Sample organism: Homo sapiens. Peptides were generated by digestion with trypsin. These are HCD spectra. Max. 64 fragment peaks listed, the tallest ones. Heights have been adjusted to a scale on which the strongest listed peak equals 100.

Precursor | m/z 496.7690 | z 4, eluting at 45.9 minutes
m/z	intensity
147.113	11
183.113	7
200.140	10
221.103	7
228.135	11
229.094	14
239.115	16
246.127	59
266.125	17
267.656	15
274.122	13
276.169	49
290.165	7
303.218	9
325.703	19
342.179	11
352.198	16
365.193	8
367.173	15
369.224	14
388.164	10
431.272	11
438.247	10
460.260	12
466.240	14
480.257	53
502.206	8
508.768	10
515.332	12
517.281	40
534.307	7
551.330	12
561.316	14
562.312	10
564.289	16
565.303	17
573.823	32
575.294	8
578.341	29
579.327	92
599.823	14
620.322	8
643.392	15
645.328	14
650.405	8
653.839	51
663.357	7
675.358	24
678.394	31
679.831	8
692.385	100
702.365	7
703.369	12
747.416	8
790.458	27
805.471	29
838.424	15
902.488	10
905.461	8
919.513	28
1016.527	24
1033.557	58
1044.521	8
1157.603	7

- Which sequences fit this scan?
  LTHQVVC[+57.0215]INNINFQRK (very high, 99%)

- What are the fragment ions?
  692.385 y5; 579.327 b5; 246.127 internal C[+57.0215]I-CO; 1033.557 y8; 480.257 b4; 653.839 y10 2+; 517.281 y8 2+; 573.823 y9 2+; 678.394 b6; 805.471 y6; 578.341 y4; 919.513 y7; 675.358 y5-NH3; 1016.527 y8-NH3; 266.125 internal HQ; 352.198 b3; 239.115 internal TH; 367.173 internal THQ; 838.424 b7; 229.094 internal NN; 645.328 y10-NH3 2+; 466.240 internal THQV; 561.316 b5-H2O; 274.122 internal C[+57.0215]I; 703.369 y11 2+; 460.260 y7 2+; 551.330 a5; 147.113 y1; 431.272 y3; 228.135 internal QV; 342.179 internal INN; 508.768 y8-NH3 2+; 388.164 internal C[+57.0215]IN; 200.140 internal QV-CO; 902.488 y7-NH3; 365.193 internal HQV; 502.206 internal C[+57.0215]INN; 290.165 b5 2+; 221.103 internal TH-H2O

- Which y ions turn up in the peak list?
  y1, y3, y4, y5, y6, y7, y8, y9, y10 and y11.

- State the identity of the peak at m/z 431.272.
  At m/z 431.272: y3, corresponding to the last 3 residues (QRK), charge 1+.

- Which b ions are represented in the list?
  b3, b4, b5, b6 and b7.